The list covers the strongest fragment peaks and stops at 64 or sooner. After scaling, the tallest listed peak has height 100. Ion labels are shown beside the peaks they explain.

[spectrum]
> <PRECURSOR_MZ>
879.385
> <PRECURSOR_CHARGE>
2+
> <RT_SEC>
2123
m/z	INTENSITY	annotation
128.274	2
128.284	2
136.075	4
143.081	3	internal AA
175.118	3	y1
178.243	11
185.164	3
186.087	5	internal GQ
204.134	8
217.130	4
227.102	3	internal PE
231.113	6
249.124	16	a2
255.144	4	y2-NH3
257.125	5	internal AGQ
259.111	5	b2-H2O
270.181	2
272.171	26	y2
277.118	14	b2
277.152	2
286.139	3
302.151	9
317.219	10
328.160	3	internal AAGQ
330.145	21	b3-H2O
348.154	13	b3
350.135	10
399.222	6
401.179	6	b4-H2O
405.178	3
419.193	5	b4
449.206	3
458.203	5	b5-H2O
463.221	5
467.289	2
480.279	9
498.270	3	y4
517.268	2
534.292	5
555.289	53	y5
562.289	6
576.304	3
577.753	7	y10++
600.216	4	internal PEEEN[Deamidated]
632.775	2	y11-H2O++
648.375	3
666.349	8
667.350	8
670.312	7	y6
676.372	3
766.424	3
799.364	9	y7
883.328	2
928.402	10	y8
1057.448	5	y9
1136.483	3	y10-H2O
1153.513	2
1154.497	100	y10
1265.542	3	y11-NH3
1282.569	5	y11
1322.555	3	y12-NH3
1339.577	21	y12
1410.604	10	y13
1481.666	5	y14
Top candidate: EFAAGQPEEEN[Deamidated]GPEPR
Confidence in the match: 99%
Mods: deamidation on N11; Molecular formula: C74H108N20O30; Theoretical neutral mass: 1756.7540 Da; Matched intensity: 72%; Cleavages seen: 13 of 15; Neutral mass: 1756.755 Da; Order not fixed by the main ion series: E1-F2, P13-E14

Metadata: Species sampled: Moorella thermoacetica ATCC 39073. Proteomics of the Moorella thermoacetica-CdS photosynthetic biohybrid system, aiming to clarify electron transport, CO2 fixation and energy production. Sample details: strain: ATCC 39073. Protease for the digest: trypsin. The measurements used Orbitrap Fusion Lumos as the mass spectrometer and HCD for fragmentation.